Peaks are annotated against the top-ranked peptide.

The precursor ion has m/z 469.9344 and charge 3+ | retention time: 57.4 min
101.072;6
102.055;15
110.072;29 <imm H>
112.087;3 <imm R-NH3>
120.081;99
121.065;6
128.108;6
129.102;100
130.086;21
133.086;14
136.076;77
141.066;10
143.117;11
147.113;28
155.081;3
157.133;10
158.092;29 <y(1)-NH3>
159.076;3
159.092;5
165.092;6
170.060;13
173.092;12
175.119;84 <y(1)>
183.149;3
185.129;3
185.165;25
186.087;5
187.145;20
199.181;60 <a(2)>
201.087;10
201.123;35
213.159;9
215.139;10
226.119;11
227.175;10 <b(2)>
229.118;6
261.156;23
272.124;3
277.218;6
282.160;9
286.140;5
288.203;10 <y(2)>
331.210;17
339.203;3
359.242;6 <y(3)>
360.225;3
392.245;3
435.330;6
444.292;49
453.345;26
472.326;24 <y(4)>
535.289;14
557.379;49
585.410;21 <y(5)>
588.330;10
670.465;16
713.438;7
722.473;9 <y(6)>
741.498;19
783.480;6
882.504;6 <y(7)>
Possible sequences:
- LINANC[+57.0215]HLLALR 0.99
Monoisotopic mass: 1406.7816 Da
Mass error: -0.2 ppm
Explained intensity: 25%
Bond coverage: 8 of 11
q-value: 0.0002
Precursor neutral mass: 1406.781 Da
Order not shown by the fragments: N3-N5

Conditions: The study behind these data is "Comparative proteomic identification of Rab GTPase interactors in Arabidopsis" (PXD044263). Material from Arabidopsis thaliana was analysed. The study sought candidate interactors of post-Golgi Rab GTPases in Arabidopsis roots. GFP-tagged RAB-A5c, RAB-A2a and RAB-G3f were pulled down with anti-GFP beads from crosslinked microsomes, with untagged wild-type Col-0 plants as control, about three replicates per line. Interactor lists were ranked by comparing the proteomes. Sample conditions: strain: Col-0; material: roots; treatment: naphthyl acetic acid; dose: 5 µM; time: 3 days after treatment (17 days growth); medium: 0.3x Murashige and Skoog, 1% sucrose, liquid; extract: anti-GFP co-immunoprecipitation of crosslinked microsomes. Enzyme: trypsin. Acquired on Q Exactive.